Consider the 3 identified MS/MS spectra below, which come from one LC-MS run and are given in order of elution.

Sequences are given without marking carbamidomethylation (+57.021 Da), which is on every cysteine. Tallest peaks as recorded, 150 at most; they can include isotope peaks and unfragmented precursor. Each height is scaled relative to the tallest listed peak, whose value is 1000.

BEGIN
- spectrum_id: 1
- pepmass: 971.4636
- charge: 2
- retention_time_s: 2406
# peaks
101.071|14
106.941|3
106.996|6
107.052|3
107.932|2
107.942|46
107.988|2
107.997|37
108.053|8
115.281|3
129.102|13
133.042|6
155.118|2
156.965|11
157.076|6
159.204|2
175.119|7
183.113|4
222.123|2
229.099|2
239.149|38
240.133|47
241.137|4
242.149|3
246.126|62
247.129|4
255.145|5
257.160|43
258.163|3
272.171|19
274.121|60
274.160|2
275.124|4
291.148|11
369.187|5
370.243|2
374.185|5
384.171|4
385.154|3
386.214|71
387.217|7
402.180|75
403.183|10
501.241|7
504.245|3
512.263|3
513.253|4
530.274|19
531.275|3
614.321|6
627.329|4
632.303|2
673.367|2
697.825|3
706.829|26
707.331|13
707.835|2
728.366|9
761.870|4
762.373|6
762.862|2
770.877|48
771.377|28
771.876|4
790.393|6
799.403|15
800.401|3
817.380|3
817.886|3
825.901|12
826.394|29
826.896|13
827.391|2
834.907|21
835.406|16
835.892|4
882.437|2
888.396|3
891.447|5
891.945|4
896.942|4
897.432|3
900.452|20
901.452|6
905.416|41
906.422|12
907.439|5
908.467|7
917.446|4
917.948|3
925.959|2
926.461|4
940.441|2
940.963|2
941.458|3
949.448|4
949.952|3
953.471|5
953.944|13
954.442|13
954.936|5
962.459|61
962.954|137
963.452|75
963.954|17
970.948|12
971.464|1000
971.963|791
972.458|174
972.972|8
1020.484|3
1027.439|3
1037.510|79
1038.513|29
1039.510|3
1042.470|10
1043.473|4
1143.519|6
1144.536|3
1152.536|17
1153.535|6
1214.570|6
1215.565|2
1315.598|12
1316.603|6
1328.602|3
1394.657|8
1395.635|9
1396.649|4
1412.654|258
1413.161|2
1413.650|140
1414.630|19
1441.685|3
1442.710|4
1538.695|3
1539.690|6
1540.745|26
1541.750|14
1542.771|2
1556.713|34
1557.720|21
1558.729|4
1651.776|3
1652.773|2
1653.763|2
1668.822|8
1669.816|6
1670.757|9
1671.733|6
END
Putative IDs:
#1 CIQKPYDHTANLDNPR (prob. 0.99)
Elemental formula: C82H128N26O27S | Neutral mass: 1940.913 Da
Matched peaks:
101.071 imm Q
133.042 a1+
175.119 y1+
242.149 internal IQ
246.126 a2+
247.129 a2+ isotope
255.145 y2-NH3+
257.160 internal QK
258.163 internal QK isotope
272.171 y2+
274.121 b2+
275.124 b2+ isotope
369.187 y3-NH3+
370.243 internal IQK
374.185 a3+
384.171 b3-H2O+
385.154 b3-NH3+
386.214 y3+
387.217 y3+ isotope
402.180 b3+
403.183 b3+ isotope
501.241 y4+
504.245 internal KPYD
512.263 b4-H2O+
513.253 b4-NH3+
530.274 b4+
531.275 b4+ isotope
614.321 y5+
627.329 b5+
697.825 y12-H2O++
706.829 y12++
707.331 y12++ isotope
707.835 y12++ 2nd isotope
728.366 y6+
761.870 y13-H2O++
762.373 y13-H2O++ isotope
770.877 y13++
771.377 y13++ isotope
771.876 y13++ 2nd isotope
790.393 b6+
799.403 y7+
800.401 y7+ isotope
825.901 y14-H2O++
826.394 y14-NH3++
826.896 y14-NH3++ isotope
827.391 y14-NH3++ 2nd isotope
834.907 y14++
835.406 y14++ isotope
882.437 y8-H2O+
888.396 b7-NH3+
891.447 y15++
891.945 y15++ isotope
900.452 y8+
901.452 y8+ isotope
905.416 b7+
906.422 b7+ isotope
962.459 parent-H2O++
962.954 parent-NH3++
963.452 parent-NH3++ isotope
963.954 parent-NH3++ 2nd isotope
971.464 parent++
971.963 parent++ isotope
972.458 parent++ 2nd isotope
1020.484 y9-NH3+
1037.510 y9+
1038.513 y9+ isotope
1039.510 y9+ 2nd isotope
1042.470 b8+
1043.473 b8+ isotope
1143.519 b9+
1152.536 y10+
1153.535 y10+ isotope
1214.570 b10+
1215.565 b10+ isotope
1315.598 y11+
1316.603 y11+ isotope
1328.602 b11+
1395.635 y12-NH3+
1396.649 y12-NH3+ isotope
1412.654 y12+
1413.650 y12+ isotope
1441.685 b12+
1538.695 b13-H2O+
1539.690 b13-NH3+
1540.745 y13+
1541.750 y13+ isotope
1556.713 b13+
1557.720 b13+ isotope
1558.729 b13+ 2nd isotope
1651.776 y14-NH3+
1652.773 y14-NH3+ isotope
1653.763 y14-NH3+ 2nd isotope
1670.757 b14+

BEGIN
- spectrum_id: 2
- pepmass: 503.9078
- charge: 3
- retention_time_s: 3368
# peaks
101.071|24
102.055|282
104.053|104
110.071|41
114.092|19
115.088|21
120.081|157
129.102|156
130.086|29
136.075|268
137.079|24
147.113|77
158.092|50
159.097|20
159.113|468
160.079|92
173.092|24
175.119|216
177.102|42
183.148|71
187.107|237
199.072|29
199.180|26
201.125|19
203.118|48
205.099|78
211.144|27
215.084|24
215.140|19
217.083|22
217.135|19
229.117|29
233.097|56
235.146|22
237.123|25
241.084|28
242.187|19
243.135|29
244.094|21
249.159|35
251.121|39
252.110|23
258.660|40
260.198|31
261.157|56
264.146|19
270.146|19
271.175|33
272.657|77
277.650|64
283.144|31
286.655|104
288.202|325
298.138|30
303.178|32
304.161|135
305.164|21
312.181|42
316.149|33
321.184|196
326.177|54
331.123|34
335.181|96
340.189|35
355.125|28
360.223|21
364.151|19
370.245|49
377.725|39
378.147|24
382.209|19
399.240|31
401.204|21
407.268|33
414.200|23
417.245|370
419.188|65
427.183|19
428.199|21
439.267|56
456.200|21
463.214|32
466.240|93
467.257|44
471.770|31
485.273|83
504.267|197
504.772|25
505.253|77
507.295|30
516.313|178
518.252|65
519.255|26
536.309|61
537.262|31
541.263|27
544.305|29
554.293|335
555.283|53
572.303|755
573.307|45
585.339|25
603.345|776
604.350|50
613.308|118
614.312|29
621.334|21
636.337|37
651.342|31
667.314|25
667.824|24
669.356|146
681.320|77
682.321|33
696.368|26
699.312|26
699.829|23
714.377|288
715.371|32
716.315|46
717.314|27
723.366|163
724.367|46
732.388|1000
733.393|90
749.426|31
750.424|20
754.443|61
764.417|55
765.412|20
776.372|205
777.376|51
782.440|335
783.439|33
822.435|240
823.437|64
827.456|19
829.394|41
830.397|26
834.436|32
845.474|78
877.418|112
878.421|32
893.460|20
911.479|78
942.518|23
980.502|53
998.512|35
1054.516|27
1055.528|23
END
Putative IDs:
#1 GFNHPYIYVDER (prob. 0.90)
Elemental formula: C70H96N18O20 | Neutral mass: 1508.702 Da
Matched peaks:
102.055 imm E
110.071 imm H
120.081 imm F
136.075 imm Y
137.079 imm Y isotope
158.092 y1-NH3+
175.119 y1+
177.102 a2+
205.099 b2+
251.121 y4-NH3++
304.161 y2+
305.164 y2+ isotope
419.188 y3+
456.200 b4+
518.252 y4+
519.255 y4+ isotope
537.262 b9-H2O++
681.320 y5+
682.321 y5+ isotope
716.315 b6+
717.314 b6+ isotope
829.394 b7+
830.397 b7+ isotope
1054.516 y8+
1055.528 y8+ isotope

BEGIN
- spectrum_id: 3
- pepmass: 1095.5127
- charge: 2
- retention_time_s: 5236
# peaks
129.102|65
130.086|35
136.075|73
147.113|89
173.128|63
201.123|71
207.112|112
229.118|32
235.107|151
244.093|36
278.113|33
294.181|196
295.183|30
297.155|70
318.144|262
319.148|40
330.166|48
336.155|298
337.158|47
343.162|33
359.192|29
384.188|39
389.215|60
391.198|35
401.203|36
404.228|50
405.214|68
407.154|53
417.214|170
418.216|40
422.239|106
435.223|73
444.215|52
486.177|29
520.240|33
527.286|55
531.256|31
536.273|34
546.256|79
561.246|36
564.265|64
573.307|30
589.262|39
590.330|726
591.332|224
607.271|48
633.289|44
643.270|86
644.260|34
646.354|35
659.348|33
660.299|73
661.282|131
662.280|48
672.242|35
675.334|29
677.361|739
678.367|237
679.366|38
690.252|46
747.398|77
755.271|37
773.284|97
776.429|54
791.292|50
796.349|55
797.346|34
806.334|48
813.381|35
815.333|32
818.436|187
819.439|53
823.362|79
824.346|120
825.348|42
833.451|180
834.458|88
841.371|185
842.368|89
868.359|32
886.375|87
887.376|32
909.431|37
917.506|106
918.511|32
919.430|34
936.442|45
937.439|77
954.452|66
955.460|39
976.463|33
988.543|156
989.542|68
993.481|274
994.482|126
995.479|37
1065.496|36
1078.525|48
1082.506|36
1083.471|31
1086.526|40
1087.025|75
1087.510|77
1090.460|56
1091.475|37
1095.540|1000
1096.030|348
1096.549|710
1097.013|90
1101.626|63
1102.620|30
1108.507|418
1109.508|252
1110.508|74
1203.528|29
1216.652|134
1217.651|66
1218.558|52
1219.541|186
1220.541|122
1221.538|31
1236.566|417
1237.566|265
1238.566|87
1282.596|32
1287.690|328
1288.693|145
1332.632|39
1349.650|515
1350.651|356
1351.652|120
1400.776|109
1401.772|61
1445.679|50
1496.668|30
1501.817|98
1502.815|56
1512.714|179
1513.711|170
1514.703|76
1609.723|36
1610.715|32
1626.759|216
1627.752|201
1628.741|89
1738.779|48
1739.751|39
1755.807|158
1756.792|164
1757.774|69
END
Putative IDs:
#1 AYTVENYLQDCGVSPAQFK (prob. 0.99)
Elemental formula: C97H144N24O32S | Neutral mass: 2189.011 Da
Matched peaks:
129.102 y1-H2O+
130.086 y1-NH3+
136.075 imm Y
147.113 y1+
173.128 internal TV-CO
201.123 internal TV
207.112 a2+
229.118 internal VE
235.107 b2+
244.093 internal EN
278.113 internal NY
294.181 y2+
295.183 y2+ isotope
297.155 internal PAQ
318.144 b3-H2O+
319.148 b3-H2O+ isotope
330.166 internal TVE
336.155 b3+
337.158 b3+ isotope
343.162 internal VEN
384.188 internal SPAQ
391.198 internal NYL
404.228 y3-H2O+
405.214 y3-NH3+
407.154 internal ENY
417.214 b4-H2O+
418.216 b4-H2O+ isotope
422.239 y3+
435.223 b4+
520.240 internal ENYL
536.273 a5+
546.256 b5-H2O+
564.265 b5+
573.307 y5-NH3+
590.330 y5+
591.332 y5+ isotope
659.348 y6-H2O+
660.299 b6-H2O+
661.282 b6-NH3+
662.280 b6-NH3+ isotope
675.334 y12++
677.361 y6+
678.367 y6+ isotope
679.366 y6+ 2nd isotope
776.429 y7+
813.381 a7+
823.362 b7-H2O+
824.346 b7-NH3+
825.348 b7-NH3+ isotope
833.451 y8+
834.458 y8+ isotope
841.371 b7+
842.368 b7+ isotope
919.430 y16-NH3++
936.442 b8-H2O+
954.452 b8+
955.460 b8+ isotope
976.463 y9-NH3+
993.481 y9+
994.482 y9+ isotope
995.479 y9+ 2nd isotope
1065.496 b9-NH3+
1082.506 b9+
1108.507 y10+
1109.508 y10+ isotope
1110.508 y10+ 2nd isotope
1218.558 y11-H2O+
1219.541 y11-NH3+
1220.541 y11-NH3+ isotope
1221.538 y11-NH3+ 2nd isotope
1236.566 y11+
1237.566 y11+ isotope
1238.566 y11+ 2nd isotope
1332.632 y12-NH3+
1349.650 y12+
1350.651 y12+ isotope
1351.652 y12+ 2nd isotope
1512.714 y13+
1513.711 y13+ isotope
1514.703 y13+ 2nd isotope
1609.723 y14-NH3+
1610.715 y14-NH3+ isotope
1626.759 y14+
1627.752 y14+ isotope
1738.779 y15-NH3+
1755.807 y15+

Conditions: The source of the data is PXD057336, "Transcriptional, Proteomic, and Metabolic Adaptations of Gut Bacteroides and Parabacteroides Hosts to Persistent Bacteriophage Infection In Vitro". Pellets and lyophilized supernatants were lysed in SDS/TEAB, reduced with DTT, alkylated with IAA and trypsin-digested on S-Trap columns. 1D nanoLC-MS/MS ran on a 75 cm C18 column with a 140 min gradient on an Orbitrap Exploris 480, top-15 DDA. Digestion was done with trypsin. Instrument used: Orbitrap Exploris 480. Fragmentation used: HCD.